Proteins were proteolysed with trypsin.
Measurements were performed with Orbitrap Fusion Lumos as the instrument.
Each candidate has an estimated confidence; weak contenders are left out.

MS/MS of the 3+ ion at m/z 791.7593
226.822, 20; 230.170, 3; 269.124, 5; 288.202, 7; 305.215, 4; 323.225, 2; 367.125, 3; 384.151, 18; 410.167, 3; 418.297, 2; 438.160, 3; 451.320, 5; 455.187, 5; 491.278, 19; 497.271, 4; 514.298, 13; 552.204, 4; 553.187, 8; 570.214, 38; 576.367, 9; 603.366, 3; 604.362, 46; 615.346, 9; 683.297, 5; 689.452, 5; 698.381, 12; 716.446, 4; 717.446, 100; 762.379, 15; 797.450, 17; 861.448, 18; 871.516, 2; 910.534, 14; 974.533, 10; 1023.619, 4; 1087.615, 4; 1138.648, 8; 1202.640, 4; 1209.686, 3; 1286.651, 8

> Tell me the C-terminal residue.
It is arginine (R).

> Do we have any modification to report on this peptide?
Affirmative: a TMTpro tag on the N-terminus and oxidation on M14.

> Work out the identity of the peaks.
269.12 PGN internal; 288.20 y(2); 305.22 tag ion; 384.15 PGND internal; 455.19 PGNDA internal; 491.28 b(2); 497.27 y(4)-NH3; 514.30 y(4); 570.21 PGNDAD internal; 576.37 a(3); 604.36 b(3); 615.35 y(5); 689.45 a(4); 698.38 y(6)-CH4SO; 717.45 b(4); 762.38 y(6); 797.45 y(7)-CH4SO; 861.45 y(7); 871.52 b(6); 910.53 y(8)-CH4SO; 974.53 y(8); 1023.62 y(9)-CH4SO; 1087.62 y(9); 1138.65 y(10)-CH4SO; 1202.64 y(10); 1209.69 y(11)-CH4SO; 1286.65 b(10)

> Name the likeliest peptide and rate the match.
(+304.21)-GEILPGNDADLLVM(+15.99)TPELR [99%]